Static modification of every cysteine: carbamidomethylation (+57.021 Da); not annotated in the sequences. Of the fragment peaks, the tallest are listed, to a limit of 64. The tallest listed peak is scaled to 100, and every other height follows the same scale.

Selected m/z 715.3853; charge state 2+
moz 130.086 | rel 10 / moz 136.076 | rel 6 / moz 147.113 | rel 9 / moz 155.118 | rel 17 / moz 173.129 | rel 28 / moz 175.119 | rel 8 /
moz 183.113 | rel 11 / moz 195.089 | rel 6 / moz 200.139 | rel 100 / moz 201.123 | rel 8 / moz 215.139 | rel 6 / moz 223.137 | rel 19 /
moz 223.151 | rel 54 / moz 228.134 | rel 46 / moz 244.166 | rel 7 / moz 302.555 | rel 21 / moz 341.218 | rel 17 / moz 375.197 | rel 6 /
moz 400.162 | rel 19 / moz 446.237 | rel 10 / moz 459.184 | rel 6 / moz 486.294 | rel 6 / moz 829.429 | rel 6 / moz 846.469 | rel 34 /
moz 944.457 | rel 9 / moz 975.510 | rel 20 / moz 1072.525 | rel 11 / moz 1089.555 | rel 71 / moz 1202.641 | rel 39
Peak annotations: 200.14 a2, 1089.56 y9, 228.13 b2, 1202.64 y10, 846.47 y7, 975.51 y8, 341.22 b3, 1072.53 y9-NH3, 130.09 y1-NH3, 147.11 y1, 486.29 y4-NH3, 459.18 NETN internal
Ranking:
1. NLLNETNQDLKK (confidence 90%)
Formula: C60H104N18O22 | Precursor error: -0.8 ppm | Matched intensity: 60% | Cleavages seen: 5 of 11 | Taxon: Cajanus cajan | Residues the ladder does not order: N1-L2, T6-K11
Likely also present: TVFHDFHVANGGK (2+), giving 201.12 b2, 375.20 y4, 446.24 y5, 829.43 y8, 944.46 y9

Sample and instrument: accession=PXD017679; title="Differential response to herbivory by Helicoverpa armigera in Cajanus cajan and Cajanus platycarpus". The biological source of the sample is Cajanus cajan. The enzyme used for digestion was trypsin. Data were collected on Q Exactive HF.